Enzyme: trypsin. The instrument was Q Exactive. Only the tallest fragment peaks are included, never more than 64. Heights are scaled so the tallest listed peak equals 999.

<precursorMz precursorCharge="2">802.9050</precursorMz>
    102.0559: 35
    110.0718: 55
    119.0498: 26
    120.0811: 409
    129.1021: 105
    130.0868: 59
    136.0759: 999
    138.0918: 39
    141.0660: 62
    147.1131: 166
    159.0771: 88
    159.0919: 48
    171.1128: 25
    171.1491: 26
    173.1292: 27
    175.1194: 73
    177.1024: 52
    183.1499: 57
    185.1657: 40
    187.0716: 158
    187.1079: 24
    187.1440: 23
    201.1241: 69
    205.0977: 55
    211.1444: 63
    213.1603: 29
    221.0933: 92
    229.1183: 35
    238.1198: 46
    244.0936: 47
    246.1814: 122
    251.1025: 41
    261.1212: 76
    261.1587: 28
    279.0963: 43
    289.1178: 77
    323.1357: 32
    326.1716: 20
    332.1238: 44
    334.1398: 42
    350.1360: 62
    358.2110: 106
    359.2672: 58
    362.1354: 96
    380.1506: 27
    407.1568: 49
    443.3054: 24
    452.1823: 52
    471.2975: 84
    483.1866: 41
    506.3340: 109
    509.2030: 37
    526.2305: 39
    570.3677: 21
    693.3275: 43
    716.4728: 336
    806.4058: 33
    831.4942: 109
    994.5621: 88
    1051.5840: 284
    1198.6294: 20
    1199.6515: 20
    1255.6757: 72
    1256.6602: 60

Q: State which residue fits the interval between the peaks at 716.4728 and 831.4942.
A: The gap is 115.0214, which matches aspartate (D), residue mass 115.0269.

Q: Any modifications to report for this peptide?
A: No, none.

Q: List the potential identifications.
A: GEYGFGYDPIFIVK
Probability: 99%

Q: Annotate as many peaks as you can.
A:
immonium E 102.0559
immonium F 120.0811
y(1)-H2O 129.1021
y(1)-NH3 130.0868
immonium Y 136.0759
y(1) 147.1131
a(2) 159.0771
internal GF-CO 177.1024
internal PI-CO 183.1499
internal IV-CO 185.1657
b(2) 187.0716
internal GF 205.0977
internal PI 211.1444
internal IV 213.1603
internal YG 221.0933
y(2) 246.1814
internal YD-CO 251.1025
internal IF 261.1587
internal YD 279.0963
internal DPI 326.1716
b(3)-H2O 332.1238
b(3) 350.1360
internal PIF 358.2110
y(3) 359.2672
b(4) 407.1568
internal PIFI 471.2975
internal FGYD 483.1866
y(4) 506.3340
internal PIFIV 570.3677
y(6) 716.4728
y(7) 831.4942
y(8) 994.5621
y(9) 1051.5840
y(11) 1255.6757